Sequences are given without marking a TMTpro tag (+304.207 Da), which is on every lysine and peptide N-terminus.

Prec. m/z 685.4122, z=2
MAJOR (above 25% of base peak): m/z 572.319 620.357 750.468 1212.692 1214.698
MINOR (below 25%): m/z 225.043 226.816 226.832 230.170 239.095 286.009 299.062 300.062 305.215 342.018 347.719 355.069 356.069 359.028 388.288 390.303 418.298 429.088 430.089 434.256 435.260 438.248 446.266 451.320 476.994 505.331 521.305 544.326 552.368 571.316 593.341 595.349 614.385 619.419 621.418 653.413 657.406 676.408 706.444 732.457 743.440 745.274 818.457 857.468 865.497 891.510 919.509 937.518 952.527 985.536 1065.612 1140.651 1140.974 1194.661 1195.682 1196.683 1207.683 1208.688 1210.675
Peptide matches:
* LSDPTTK (very high, 99%)
Mods: only the fixed ones | Elemental formula: C48[13C]14H106N10[15N]4O19 | Theoretical neutral mass: 1368.8110 Da | Mass error: -0.8 ppm | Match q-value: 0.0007 | Residues whose order the peaks leave open: none
Interpreted peaks: y1 = 451.320 | y2 = 552.368 | y3 = 653.413 | y4 = 750.468 | y5 = 865.497 | y6 = 952.527 | b1 = 418.298 | b2 = 505.331 | b3 = 620.357 | b5 = 818.457 | b6 = 919.509 | y4-H2O = 732.457 | a1 = 390.303 | a6 = 891.510 | precursor-H2O++ = 676.408 | cleaved tag = 305.215

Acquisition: Enzyme used for proteolysis: trypsin. Instrument: Orbitrap Fusion Lumos.